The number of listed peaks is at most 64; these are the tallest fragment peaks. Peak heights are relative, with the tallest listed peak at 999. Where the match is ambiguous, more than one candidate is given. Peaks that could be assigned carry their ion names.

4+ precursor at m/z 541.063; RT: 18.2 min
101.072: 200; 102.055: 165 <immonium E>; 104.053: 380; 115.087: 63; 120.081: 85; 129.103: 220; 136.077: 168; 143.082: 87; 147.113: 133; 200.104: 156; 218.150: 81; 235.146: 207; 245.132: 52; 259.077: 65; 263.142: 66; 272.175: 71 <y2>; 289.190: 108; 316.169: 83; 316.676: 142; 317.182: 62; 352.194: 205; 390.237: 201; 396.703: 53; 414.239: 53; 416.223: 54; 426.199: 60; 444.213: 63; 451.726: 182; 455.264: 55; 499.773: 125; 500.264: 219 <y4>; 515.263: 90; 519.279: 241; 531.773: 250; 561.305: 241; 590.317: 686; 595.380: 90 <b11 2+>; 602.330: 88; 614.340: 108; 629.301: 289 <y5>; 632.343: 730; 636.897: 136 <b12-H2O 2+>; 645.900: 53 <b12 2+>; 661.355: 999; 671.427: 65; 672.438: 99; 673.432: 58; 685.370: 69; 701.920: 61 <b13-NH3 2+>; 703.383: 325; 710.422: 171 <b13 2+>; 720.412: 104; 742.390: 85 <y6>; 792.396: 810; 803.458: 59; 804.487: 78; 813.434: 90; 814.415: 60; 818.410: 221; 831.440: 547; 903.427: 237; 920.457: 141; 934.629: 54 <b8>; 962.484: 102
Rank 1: LLNRKPVLPSATEIENNPR
Probability: 90%
Modifications: none; Explained intensity: 12%; Cleavages seen: 7 of 18; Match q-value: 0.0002; Observed mass: 2160.223 Da

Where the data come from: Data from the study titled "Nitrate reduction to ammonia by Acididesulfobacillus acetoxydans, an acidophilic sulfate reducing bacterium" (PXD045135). Species of origin: Acididesulfobacillus acetoxydans. Conditions of this sample: strain: DSM 29876; material: cells; medium: anoxic basal medium with glycerol and yeast extract; time: mid-exponential phase; treatment: sulfate as electron acceptor (20 mM sulfate). Cleavage enzyme: trypsin. Acquisition details: instrument Orbitrap Exploris 480, fragmentation HCD.